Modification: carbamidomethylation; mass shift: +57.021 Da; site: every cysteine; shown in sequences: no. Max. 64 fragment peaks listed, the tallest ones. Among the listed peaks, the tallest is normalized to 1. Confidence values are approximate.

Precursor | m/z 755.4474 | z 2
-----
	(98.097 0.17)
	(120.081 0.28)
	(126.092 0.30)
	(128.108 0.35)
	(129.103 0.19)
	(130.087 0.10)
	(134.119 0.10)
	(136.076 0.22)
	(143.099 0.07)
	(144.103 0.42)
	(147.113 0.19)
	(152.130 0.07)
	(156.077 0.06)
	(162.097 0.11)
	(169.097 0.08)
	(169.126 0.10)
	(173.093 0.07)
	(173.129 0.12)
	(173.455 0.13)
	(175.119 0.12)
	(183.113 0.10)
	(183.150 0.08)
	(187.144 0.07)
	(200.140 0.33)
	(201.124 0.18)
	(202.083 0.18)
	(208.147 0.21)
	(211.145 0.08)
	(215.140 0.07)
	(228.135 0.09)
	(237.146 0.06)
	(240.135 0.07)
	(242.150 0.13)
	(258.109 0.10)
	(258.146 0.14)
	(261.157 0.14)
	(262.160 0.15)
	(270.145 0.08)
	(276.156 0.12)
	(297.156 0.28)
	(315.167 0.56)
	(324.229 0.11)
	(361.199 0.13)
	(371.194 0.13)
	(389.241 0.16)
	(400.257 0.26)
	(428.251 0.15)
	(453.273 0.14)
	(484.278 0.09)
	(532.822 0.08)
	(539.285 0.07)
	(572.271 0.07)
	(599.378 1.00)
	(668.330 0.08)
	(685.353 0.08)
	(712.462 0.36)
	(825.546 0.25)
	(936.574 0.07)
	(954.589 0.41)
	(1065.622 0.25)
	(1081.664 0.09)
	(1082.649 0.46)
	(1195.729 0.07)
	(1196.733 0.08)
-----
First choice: ISNIQEILPILEK - very high
Modifications: none
Theoretical neutral mass: 1508.8814 Da
Mass error: -0.8 ppm
Precursor neutral mass: 1508.880 Da
Assignments: y1-H2O (129.103); y1-NH3 (130.087); y1 (147.113); a2 (173.129); b2-H2O (183.113); internal-LP-CO (183.150); internal-NI-CO (200.140); b2 (201.124); internal-SN (202.083); internal-LP (211.145); internal-NI (228.135); internal-IQ (242.150); internal-QE (258.109); y2-H2O (258.146); y2 (276.156); b3-H2O (297.156); b3 (315.167); internal-ILP (324.229); internal-IQE (371.194); y3 (389.241); a4 (400.257); b4 (428.251); internal-EILP (453.273); internal-IQEI (484.278); y9-H2O(2+) (532.822); b5-NH3 (539.285); y5 (599.378); b6-NH3 (668.330); b6 (685.353); y6 (712.462); y7 (825.546); y8-H2O (936.574); y8 (954.589); y9-NH3 (1065.622); y9 (1082.649); y10 (1195.729); y10 M+1 (1196.733)

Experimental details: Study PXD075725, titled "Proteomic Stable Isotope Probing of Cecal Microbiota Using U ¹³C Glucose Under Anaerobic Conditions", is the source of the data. Proteomic stable isotope probing was used to identify active members of mouse cecal microbiota that assimilate carbon from glucose. Cecal microbiota were incubated anaerobically in deoxygenated M9 medium with 100% U-13C glucose, and proteins were analysed by metaproteomics to measure 13C incorporation. The sample: organism: mouse cecal microbiota; treatment: 100% U-13C glucose labelling; medium: deoxygenated M9 medium with 0.3 g/L sodium thioglycolate; setting: anaerobic incubation. enzyme=trypsin. The instrument in this experiment was Orbitrap Fusion Lumos; ions were fragmented by HCD.